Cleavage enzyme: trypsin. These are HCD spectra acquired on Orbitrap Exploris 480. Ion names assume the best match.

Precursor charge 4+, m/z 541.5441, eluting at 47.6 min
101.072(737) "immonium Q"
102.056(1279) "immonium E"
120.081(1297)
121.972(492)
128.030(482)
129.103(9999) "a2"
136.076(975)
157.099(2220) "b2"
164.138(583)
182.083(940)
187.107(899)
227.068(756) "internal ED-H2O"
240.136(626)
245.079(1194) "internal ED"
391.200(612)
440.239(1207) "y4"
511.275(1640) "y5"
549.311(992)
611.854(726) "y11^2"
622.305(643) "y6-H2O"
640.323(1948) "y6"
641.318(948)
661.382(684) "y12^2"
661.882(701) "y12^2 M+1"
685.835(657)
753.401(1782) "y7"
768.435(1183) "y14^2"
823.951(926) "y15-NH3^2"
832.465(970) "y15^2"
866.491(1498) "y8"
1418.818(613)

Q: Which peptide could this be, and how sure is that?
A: GVEDVQDVVEKVLIEAGHAR
Confidence: firm

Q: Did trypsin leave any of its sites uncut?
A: Number missed: 1, directly after K11.